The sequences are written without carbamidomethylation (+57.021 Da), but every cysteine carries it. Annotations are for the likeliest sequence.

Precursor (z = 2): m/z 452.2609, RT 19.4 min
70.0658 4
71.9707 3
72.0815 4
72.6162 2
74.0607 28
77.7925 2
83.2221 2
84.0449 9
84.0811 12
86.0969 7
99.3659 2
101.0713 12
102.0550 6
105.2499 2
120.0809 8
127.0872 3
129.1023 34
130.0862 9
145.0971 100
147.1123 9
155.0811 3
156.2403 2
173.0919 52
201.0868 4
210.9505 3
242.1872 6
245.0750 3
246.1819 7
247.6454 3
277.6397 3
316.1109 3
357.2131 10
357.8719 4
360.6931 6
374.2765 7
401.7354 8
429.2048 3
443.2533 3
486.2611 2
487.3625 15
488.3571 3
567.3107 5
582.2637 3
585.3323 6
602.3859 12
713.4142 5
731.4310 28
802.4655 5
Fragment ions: 147.11 = y1 +K; 246.18 = y2 +V; 374.28 = y3 +K; 487.36 = y4 +I; 602.39 = y5 +D; 731.43 = y6 +E; 802.47 = y7 +A; 401.74 = y7²⁺; 173.09 = b2 +TA; 129.10 = y1-H2O; 130.09 = y1-NH3; 713.41 = y6-H2O; 357.21 = y6-H2O²⁺; 155.08 = b2-H2O; 74.06 = a1; 145.10 = a2; 443.25 = parent-H2O²⁺; 201.09 = internal-AE; 242.19 = internal-IK; 245.08 = internal-ED; 316.11 = internal-AED; 72.08 = immonium V; 84.04 = immonium E-H2O; 84.08 = immonium K-NH3; 86.10 = immonium L/I; 102.06 = immonium E
Best match: TAEDIKVK, 0.99
Modified residues: none
Formula: C39H70N10O14
Calculated mass: 902.5073 Da
Error: -0.1 ppm
Explained intensity: 82%
Neutral mass: 902.507 Da
Residues the ladder does not order: none

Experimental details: The material is from Bacillus atrophaeus ATCC 9372. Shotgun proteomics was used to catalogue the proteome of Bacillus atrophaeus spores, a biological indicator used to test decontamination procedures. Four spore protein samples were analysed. Sample details: strain: ATCC 9372; material: spores; extract: SDS-PAGE single band, trypsin digest. Enzyme: trypsin. Data acquired on Q Exactive HF.